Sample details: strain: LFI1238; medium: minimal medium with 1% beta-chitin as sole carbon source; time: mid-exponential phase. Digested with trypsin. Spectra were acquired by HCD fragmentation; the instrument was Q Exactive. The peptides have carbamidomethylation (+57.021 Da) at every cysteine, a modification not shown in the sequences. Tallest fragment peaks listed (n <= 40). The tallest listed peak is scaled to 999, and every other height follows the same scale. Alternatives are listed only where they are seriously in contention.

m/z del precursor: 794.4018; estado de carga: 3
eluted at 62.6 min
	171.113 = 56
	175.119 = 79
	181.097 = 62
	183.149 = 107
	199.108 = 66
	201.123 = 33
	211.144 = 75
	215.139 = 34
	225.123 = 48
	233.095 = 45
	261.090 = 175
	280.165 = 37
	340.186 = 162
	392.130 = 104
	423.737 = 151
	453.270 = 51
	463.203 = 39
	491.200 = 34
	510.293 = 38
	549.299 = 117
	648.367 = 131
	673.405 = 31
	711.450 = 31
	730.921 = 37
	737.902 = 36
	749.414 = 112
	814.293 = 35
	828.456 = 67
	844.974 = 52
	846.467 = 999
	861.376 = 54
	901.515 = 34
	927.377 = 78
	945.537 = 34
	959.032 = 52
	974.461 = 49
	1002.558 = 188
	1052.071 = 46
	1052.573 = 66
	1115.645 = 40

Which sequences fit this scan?
MEMVYCLPIELGVPTVSSSLR, very high

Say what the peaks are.
171.113 is internal LG, 175.119 is y1, 181.097 is internal PT-H2O, 183.149 is internal LP-CO, 199.108 is internal PT, 201.123 is internal TV, 211.144 is internal LP, 233.095 is a2, 261.090 is b2, 340.186 is internal PIE, 392.130 is b3, 423.737 is y8^2+, 453.270 is internal LPIE, 463.203 is a4, 491.200 is b4, 510.293 is internal PIELG, 549.299 is y5, 648.367 is y6, 749.414 is y7, 814.293 is b6, 828.456 is y8-H2O, 846.467 is y8, 927.377 is b7, 945.537 is y9, 1002.558 is y10, 1115.645 is y11

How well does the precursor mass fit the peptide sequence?
Expected m/z 794.4020; deviation -0.2 ppm.

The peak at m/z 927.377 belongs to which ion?
The peak at m/z 927.377 is assigned to b7, which represents the first 7 residues (MEMVYCL), charge 1+.